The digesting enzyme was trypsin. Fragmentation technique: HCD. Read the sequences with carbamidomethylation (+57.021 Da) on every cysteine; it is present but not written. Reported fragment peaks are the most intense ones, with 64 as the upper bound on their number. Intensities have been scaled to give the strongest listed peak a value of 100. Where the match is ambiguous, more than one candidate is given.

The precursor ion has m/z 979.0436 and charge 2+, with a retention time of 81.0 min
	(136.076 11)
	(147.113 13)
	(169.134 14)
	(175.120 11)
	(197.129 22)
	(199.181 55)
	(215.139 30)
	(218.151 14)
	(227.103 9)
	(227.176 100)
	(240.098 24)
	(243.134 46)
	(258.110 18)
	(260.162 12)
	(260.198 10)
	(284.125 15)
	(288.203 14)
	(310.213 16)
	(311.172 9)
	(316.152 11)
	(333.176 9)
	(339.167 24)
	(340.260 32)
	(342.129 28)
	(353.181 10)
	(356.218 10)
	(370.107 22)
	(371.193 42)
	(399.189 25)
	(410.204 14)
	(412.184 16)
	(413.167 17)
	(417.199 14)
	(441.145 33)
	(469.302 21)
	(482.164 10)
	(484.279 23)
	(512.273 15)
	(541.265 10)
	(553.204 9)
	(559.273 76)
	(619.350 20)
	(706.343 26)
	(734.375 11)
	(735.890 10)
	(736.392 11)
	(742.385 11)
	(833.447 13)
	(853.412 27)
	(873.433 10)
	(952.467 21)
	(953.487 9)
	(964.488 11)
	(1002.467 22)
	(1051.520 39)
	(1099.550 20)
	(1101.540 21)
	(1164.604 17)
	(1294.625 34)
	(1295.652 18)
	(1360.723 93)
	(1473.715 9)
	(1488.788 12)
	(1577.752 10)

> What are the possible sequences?
  LILEQPVLSMVDMEVIK	very strong, 99%

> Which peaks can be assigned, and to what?
y1 = 147.113 | y2 = 260.198 | y5 = 619.350 | y6 = 734.375 | y7 = 833.447 | y8 = 964.488 | y9 = 1051.520 | y10 = 1164.604 | y12 = 1360.723 | y13 = 1488.788 | b2 = 227.176 | b3 = 340.260 | b4 = 469.302 | y13-H2O²⁺ = 735.890 | a2 = 199.181 | internal PVL = 310.213 | internal LEQ-H2O = 353.181 | internal ILE = 356.218 | internal LEQ = 371.193 | internal ILEQ = 484.279 | y13-H2O²⁺+i = 736.392

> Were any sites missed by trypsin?
Missed sites: 0.

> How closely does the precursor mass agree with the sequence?
Against the calculated m/z of 979.0411, the error is +2.6 ppm.

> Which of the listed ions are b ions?
b2, b3 and b4.

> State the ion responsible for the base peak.
That's b2 at m/z 227.176, in other words the first 2 residues (LI), charge 1+.